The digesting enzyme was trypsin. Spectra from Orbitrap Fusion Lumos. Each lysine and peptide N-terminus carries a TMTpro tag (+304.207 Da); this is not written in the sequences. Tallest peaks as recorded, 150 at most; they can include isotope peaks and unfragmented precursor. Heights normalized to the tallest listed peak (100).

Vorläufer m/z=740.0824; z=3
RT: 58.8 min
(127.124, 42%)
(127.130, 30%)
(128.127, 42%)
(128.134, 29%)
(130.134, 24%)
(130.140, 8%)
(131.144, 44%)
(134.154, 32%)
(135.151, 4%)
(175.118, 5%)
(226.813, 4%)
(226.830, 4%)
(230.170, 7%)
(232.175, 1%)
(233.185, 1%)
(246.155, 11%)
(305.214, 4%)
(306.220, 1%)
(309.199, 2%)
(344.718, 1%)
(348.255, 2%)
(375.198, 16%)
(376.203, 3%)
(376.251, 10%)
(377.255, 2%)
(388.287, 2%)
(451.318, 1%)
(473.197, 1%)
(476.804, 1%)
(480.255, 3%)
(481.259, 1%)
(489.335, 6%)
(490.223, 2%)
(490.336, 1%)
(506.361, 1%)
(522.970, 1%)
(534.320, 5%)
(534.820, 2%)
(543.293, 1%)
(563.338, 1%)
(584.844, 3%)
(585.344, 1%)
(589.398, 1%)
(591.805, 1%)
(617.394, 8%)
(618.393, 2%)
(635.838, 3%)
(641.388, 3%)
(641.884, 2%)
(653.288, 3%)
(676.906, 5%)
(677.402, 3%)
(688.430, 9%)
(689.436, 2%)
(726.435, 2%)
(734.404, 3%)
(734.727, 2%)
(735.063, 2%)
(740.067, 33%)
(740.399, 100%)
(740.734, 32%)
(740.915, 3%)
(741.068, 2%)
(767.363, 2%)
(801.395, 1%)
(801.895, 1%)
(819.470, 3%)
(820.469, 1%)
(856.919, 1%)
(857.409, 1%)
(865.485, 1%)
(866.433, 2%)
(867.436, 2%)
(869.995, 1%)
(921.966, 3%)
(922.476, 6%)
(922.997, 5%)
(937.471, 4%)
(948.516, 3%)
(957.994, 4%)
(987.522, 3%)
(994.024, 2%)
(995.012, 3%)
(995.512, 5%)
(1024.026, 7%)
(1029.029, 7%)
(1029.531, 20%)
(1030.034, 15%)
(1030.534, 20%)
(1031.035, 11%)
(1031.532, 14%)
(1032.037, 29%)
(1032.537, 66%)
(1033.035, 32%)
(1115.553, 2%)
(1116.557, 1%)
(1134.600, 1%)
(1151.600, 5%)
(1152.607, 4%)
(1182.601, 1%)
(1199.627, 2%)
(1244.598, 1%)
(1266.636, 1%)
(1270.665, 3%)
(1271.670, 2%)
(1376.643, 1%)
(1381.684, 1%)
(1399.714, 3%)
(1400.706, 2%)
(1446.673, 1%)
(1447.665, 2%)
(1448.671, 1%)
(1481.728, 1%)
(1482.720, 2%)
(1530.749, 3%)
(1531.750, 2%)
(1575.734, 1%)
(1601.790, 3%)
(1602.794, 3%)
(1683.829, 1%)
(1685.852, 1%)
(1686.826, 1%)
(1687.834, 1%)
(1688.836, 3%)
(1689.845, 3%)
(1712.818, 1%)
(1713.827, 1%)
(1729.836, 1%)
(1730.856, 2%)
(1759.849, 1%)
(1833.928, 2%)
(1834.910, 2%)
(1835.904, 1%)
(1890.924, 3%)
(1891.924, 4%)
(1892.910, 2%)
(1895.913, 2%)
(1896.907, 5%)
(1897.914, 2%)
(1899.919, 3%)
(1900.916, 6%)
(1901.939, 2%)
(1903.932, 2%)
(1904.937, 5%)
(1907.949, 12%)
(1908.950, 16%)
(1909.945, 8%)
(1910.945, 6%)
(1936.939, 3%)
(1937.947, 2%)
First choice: KTNDTLAVTGEAFSR, 0.99
Mods: only the fixed ones; Elemental formula: C84[13C]14H162N22[15N]4O31; Monoisotopic mass: 2217.2250 Da; Explained intensity: 38%; Cleavages seen: 9 of 14; Precursor neutral mass: 2217.225 Da; Residues the ladder does not order: T2-N3, T9-E11, A12-S14
Identified fragments: 127.12 tag reporter; 127.13 tag reporter; 128.13 tag reporter; 128.13 tag reporter; 130.13 tag reporter; 130.14 tag reporter; 131.14 tag reporter; 134.15 tag reporter; 135.15 tag reporter; 175.12 y1; 305.21 whole tag; 306.22 whole tag M+1; 476.80 b3^2+; 480.26 y4; 481.26 y4 M+1; 534.32 b4^2+; 534.82 b4^2+ M+1; 584.84 b5^2+; 585.34 b5^2+ M+1; 641.39 b6^2+; 641.88 b6^2+ M+1; 676.91 b7^2+; 677.40 b7^2+ M+1; 726.44 b8^2+; 734.40 precursor-NH3^3+; 767.36 y7; 866.43 y8; 867.44 y8 M+1; 870.00 b11^2+; 937.47 y9; 1032.54 y10-H2O; 1151.60 y11; 1152.61 y11 M+1; 1266.64 y12; 1481.73 y14; 1482.72 y14 M+1
Looks chimeric with: ALQAMEANKYDEAR (3+, m/z 740.06): 246.16 y2; 375.20 y3; 489.34 b2; 490.22 y4; 617.39 b3; 653.29 y5; 688.43 b4; 819.47 b5; 948.52 b6; 1199.63 y7; 1270.67 y8; 1399.71 y9; 1530.75 y10; 1601.79 y11; 1729.84 y12